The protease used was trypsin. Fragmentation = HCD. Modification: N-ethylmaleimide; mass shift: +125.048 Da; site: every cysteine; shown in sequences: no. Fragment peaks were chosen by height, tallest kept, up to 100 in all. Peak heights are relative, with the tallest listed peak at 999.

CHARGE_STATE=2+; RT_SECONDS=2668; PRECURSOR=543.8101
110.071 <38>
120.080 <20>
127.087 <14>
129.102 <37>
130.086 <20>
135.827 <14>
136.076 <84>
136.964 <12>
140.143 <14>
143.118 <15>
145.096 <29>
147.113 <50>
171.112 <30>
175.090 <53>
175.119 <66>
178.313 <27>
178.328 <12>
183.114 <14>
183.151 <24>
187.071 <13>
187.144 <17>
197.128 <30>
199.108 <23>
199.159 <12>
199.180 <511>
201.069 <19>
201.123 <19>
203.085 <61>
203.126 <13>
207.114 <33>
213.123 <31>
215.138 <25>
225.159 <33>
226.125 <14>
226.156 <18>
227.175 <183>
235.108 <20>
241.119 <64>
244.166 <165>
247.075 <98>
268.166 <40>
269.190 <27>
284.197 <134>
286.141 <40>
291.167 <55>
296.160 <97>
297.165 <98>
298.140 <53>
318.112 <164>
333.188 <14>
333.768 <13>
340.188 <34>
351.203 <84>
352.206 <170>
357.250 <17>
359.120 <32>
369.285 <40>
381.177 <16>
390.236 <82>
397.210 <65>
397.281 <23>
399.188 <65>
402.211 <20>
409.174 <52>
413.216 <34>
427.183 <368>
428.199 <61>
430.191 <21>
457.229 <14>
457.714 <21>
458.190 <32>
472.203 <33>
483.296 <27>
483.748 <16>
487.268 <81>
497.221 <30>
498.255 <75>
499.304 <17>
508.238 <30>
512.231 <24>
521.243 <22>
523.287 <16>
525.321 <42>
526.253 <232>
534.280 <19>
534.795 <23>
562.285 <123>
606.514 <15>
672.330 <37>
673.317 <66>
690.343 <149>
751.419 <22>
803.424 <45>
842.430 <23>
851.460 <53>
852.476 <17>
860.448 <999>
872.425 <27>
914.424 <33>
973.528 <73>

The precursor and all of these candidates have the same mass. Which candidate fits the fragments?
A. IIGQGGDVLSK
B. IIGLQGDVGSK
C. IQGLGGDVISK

Answer: B (IIGLQGDVGSK). The b and y ions that match come to 8 for A, 13 for B and 3 for C.

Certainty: firm, 99%
Ions assigned:
  147.113 y1
  291.167 y3
  390.236 y4
  562.285 y6
  690.343 y7
  803.424 y8
  402.211 y8²⁺
  860.448 y9
  973.528 y10
  487.268 y10²⁺
  227.175 b2
  284.197 b3
  397.281 b4
  129.102 y1-H2O
  130.086 y1-NH3
  672.330 y7-H2O
  673.317 y7-NH3
  842.430 y9-H2O
  199.180 a2
  369.285 a4
  143.118 internal IG-CO
  171.112 internal IG